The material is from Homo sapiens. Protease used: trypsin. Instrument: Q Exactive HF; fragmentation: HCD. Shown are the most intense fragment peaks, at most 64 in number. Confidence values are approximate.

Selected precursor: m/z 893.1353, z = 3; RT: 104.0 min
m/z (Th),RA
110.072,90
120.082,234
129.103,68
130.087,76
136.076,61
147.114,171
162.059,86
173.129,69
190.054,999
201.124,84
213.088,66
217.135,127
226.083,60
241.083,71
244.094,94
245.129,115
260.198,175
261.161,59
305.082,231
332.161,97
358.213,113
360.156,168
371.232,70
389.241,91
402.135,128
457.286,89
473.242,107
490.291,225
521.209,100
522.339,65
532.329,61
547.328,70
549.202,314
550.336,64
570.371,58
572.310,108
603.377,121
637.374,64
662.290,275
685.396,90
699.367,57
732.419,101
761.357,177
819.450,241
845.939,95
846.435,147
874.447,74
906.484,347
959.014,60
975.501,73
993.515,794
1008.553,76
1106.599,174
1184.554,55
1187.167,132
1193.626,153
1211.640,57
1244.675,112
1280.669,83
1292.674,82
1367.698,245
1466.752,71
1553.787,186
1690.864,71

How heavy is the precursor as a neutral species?
The neutral mass is 2676.384 Da, from (m/z − 1.00728) × 3.

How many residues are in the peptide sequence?
The peptide is 24 residues long.

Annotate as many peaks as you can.
147.114 y1
260.198 y2
389.241 y3
490.291 y4
603.377 y5
732.419 y6
819.450 y7
906.484 y8
993.515 y9
1106.599 y10
1193.626 y11
1280.669 y12
1367.698 y13
1466.752 y14
1553.787 y15
1690.864 y16
845.939 y16++
959.014 y18++
1008.553 y19++
1187.167 y22++
1244.675 y23++
190.054 b1
305.082 b2
402.135 b3
549.202 b4
662.290 b5
761.357 b6
874.447 b7
699.367 b12++
129.103 y1-H2O
130.087 y1-NH3
371.232 y3-H2O
975.501 y9-H2O
241.083 b2-CH4SO
1292.674 b11-H2O
162.059 a1
521.209 a4
173.129 int SL-CO
201.124 int SL
213.088 int DP
217.135 int PF-CO
245.129 int PF
261.161 int FL
358.213 int PFL
360.156 int DPF
457.286 int PFLV
473.242 int DPFL
570.371 int PFLVL
110.072 Imm-H
120.082 Imm-F
846.435 y16++ iso1

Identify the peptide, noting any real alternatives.
(+42.01)-M(+15.99)DPFLVLLHSVSSSLSSSELTELK
Chance of being right: 99%

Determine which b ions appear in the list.
b1, b2, b3, b4, b5, b6, b7 and b12.